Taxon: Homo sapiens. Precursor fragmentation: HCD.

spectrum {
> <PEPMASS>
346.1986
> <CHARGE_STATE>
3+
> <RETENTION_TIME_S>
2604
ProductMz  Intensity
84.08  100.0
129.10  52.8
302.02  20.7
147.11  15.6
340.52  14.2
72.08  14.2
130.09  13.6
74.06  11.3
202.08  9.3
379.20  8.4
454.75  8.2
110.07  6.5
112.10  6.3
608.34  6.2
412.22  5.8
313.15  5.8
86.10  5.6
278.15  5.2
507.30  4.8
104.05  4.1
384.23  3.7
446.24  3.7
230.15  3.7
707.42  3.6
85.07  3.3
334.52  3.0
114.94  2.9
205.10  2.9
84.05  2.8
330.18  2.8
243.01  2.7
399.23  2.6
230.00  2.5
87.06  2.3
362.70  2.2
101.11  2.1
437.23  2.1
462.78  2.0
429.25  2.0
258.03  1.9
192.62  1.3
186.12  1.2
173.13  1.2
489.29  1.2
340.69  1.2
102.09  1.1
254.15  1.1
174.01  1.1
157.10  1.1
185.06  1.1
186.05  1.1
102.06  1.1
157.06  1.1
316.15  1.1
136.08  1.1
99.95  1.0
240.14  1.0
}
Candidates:
1. KSNVTKTMK - 0.99
Chemical formula: C43H81N13O14S
Theoretical neutral mass: 1035.5747 Da
Intensity explained: 74%
Bond coverage: 7 of 8
Protein match: PRELI domain-containing protein 1, mitochondrial (PRELID1, Q9Y255)
Residues: 152-160
Protein's organism: Homo sapiens
Neutral mass: 1035.574 Da
Order not fixed by the main ion series: S2-N3
Fragment annotation:
147.11: y1
74.06: y1++
278.15: y2
379.20: y3
507.30: y4
254.15: y4++
608.34: y5
707.42: y6
454.75: y8++
330.18: b3
429.25: b4
129.10: y1-H2O
130.09: y1-NH3
489.29: y4-H2O
446.24: y8-NH3++
313.15: b3-NH3
412.22: b4-NH3
437.23: b8-NH3++
101.11: a1
340.52: parent-NH3+++
72.08: imm V
84.08: imm K-NH3
87.06: imm N
104.05: imm M